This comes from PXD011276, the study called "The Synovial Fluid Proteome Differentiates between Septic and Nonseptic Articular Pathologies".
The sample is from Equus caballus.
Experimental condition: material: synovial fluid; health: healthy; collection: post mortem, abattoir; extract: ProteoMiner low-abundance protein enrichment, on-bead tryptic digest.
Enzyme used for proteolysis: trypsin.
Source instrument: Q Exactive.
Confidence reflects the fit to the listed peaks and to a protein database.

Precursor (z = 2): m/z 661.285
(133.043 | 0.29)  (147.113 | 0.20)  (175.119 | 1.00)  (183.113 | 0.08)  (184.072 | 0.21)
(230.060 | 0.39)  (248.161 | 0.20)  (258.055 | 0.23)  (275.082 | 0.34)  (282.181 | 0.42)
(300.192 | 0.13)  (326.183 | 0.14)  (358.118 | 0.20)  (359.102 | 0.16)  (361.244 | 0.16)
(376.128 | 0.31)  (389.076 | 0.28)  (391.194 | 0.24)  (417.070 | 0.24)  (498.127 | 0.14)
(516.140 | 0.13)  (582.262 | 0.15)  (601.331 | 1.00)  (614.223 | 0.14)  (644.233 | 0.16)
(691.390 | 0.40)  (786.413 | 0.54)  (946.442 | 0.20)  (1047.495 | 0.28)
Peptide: C[Carbamidomethyl]NTC[Carbamidomethyl]GQPITDR
Confidence in the match: 0.99
Next best: none
Modifications: carbamidomethylation on C1 and carbamidomethylation on C4
Share of listed intensity explained: 57%
Bonds covered: 6 of 10
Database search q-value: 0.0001
Protein match: Zyxin (ZYX, F7DZB2)
Precursor neutral mass: 1320.555 Da
Matched peaks:
- y1, 175.119
- y3, 391.194
- y5, 601.331
- y7, 786.413
- y8, 946.442
- y9, 1047.495
- b2, 275.082
- b3, 376.128
- b2-NH3, 258.055
- b3-H2O, 358.118
- b3-NH3, 359.102
- a1, 133.043